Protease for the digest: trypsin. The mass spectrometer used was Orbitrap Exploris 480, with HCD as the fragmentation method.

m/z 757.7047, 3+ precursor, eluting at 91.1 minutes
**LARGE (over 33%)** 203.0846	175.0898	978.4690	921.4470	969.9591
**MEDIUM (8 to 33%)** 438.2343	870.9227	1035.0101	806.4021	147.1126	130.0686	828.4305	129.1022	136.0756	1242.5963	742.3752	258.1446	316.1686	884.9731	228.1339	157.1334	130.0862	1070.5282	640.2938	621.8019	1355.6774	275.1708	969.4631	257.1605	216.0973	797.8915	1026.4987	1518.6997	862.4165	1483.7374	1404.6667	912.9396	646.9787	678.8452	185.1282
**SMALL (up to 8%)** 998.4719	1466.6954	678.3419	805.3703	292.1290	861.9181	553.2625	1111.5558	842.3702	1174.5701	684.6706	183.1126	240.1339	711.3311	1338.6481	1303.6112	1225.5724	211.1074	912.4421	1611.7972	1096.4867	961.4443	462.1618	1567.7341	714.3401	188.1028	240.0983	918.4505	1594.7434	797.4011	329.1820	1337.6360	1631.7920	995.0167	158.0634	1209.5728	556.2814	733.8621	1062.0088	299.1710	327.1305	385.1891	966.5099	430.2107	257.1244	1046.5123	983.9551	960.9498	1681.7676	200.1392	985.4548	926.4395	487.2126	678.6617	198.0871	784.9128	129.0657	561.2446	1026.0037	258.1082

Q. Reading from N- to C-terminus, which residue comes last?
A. Lysine, i.e. K.

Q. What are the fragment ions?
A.
ion	m/z
b2	203.08
a2	175.09
y16 2+	978.47
y15 2+	921.45
y16-NH3 2+	969.96
y3	438.23
y14 2+	870.92
y17 2+	1035.01
y13 2+	806.40
y1	147.11
y1-H2O	129.10
immonium Y	136.08
y10	1242.60
y12 2+	742.38
y2-NH3	258.14
b3	316.17
internal LN	228.13
internal AL-CO	157.13
y1-NH3	130.09
y18 2+	1070.53
y5	640.29
y10 2+	621.80
y11	1355.68
y2	275.17
y16-H2O 2+	969.46
y2-H2O	257.16
internal NT	216.10
y13-NH3 2+	797.89
y17-NH3 2+	1026.50
y14-NH3 2+	862.42
y12	1483.74
y15-NH3 2+	912.94
y11 2+ iso1	678.85
internal AL	185.13
y8	998.47
y11 2+	678.34
internal YQ	292.13
y14-H2O 2+	861.92
y4	553.26
y9	1111.56
y7	842.37
y6	711.33
y11-NH3	1338.65
y10-NH3	1225.57
y3-NH3 2+	211.11
y15-H2O 2+	912.44
y13	1611.80
internal NT-CO	188.10
internal EQ-H2O	240.10
y13-H2O 2+	797.40
internal LNT	329.18
b14	1631.79
y9 2+	556.28
y12-NH3 2+	733.86
y18-NH3 2+	1062.01
internal ALN	299.17
b4	430.21
internal QQ	257.12
internal LN-CO	200.14
internal TEQQ	487.21
internal NT-H2O	198.09
y17-H2O 2+	1026.00
internal EQ	258.11

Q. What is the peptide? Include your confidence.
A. MALNTEQQIMLRMASDYQK
Estimated probability: 0.99

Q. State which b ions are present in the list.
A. b2, b3, b4 and b14.

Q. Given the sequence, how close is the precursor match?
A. Referenced to the computed m/z of 757.7025, the error is +2.9 ppm.

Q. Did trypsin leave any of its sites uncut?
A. missed=1; after R12.

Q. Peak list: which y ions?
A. y1, y2, y3, y4, y5, y6, y7, y8, y9, y10, y11, y12, y13, y14, y15, y16, y17 and y18.